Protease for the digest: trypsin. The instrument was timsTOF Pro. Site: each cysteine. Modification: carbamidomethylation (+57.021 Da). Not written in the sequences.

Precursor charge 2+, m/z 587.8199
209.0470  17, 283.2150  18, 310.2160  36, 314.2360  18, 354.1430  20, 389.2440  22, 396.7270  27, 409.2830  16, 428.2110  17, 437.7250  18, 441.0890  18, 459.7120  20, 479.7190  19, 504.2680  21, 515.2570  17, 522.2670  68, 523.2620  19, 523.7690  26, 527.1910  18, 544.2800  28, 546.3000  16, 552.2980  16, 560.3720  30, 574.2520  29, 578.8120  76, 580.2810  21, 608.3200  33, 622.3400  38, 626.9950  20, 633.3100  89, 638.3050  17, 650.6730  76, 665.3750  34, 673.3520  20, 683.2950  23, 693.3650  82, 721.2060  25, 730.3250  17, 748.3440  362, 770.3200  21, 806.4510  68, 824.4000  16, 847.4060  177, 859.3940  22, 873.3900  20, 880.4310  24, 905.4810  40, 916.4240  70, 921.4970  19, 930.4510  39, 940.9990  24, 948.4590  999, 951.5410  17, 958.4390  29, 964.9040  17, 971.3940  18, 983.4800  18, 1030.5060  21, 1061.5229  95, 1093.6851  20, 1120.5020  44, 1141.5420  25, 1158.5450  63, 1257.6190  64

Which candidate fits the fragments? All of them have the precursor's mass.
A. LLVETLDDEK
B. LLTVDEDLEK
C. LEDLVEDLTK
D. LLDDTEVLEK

B, LLTVDEDLEK.

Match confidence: almost certain
Fragment ions: 310.22 = b3-H2O | 389.24 = y3 | 409.28 = b4-H2O | 504.27 = y4 | 522.27 = y9-H2O²⁺ | 578.81 = parent-H2O²⁺ | 633.31 = y5 | 730.33 = y6-H2O | 748.34 = y6 | 847.41 = y7 | 930.45 = y8-H2O | 948.46 = y8 | 1061.52 = y9